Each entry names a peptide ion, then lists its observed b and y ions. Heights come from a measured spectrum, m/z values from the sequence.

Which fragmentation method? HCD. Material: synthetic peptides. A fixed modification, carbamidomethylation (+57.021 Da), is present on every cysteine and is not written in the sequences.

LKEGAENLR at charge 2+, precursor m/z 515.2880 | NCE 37
BEGIN PEAKS
175.12 15 [y1]
242.19 9 [b2]
288.20 4 [y2]
371.23 8 [b3]
402.25 9 [y3]
458.75 19 [y8++]
531.29 5 [y4]
602.33 6 [y5]
659.35 56 [y6]
788.39 100 [y7]
916.48 6 [y8]
END PEAKS

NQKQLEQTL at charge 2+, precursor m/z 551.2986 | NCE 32
BEGIN PEAKS
132.10 43 [y1]
233.15 100 [y2]
243.11 45 [b2]
361.21 9 [y3]
371.20 31 [b3]
435.23 7 [b7++]
485.75 5 [b8++]
499.26 39 [b4]
612.35 27 [b5]
741.39 39 [b6]
859.49 31 [y7]
869.45 20 [b7]
970.50 7 [b8]
END PEAKS

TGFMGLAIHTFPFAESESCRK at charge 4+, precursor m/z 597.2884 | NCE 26
BEGIN PEAKS
159.08 20 [b2]
275.64 1 [y4++]
306.14 31 [b3]
383.68 5 [y6++]
437.19 2 [b4]
448.20 3 [y7++]
532.58 7 [y13+++]
550.28 4 [y4]
570.28 3 [y14+++]
588.80 4 [b11++]
593.95 11 [y15+++]
605.78 10 [y10++]
631.65 8 [y16+++]
650.66 98 [y17+++]
679.32 9 [y5]
694.34 100 [y18+++]
729.84 14 [y12++]
743.36 44 [y19+++]
762.37 39 [y20+++]
766.35 7 [y6]
798.37 23 [y13++]
854.91 7 [y14++]
890.43 9 [y15++]
895.39 3 [y7]
946.97 1 [y16++]
966.43 3 [y8]
975.48 7 [y17++]
1041.00 2 [y18++]
END PEAKS

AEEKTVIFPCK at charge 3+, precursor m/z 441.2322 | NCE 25
BEGIN PEAKS
147.11 2 [y1]
201.09 12 [b2]
202.60 7 [y3++]
276.14 10 [y4++]
307.14 13 [y2]
329.67 2 [b6++]
330.13 2 [b3]
332.68 2 [y5++]
386.22 2 [b7++]
404.20 100 [y3]
458.22 5 [b4]
496.78 3 [y8++]
551.26 61 [y4]
559.27 8 [b5]
561.30 11 [y9++]
625.83 7 [y10++]
658.34 36 [b6]
664.35 14 [y5]
763.42 3 [y6]
771.42 26 [b7]
864.46 5 [y7]
END PEAKS

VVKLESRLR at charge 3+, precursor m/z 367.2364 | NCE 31
BEGIN PEAKS
175.12 16 [y1]
199.14 3 [b2]
266.17 12 [y4++]
288.20 3 [y2]
330.69 3 [y5++]
387.24 23 [y6++]
451.28 100 [y7++]
500.82 53 [y8++]
531.34 3 [y4]
660.38 3 [y5]
773.46 3 [y6]
END PEAKS

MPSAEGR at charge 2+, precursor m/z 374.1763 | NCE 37
BEGIN PEAKS
175.12 16 [y1]
232.14 44 [y2]
308.66 7 [y6++]
316.13 1 [b3]
361.18 8 [y3]
432.22 25 [y4]
519.25 100 [y5]
616.30 36 [y6]
END PEAKS

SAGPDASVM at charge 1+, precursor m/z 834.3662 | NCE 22
BEGIN PEAKS
313.15 3 [b4]
407.20 2 [y4]
428.18 27 [b5]
499.21 68 [b6]
586.25 60 [b7]
619.28 30 [y6]
676.30 79 [y7]
685.32 100 [b8]
747.33 2 [y8]
END PEAKS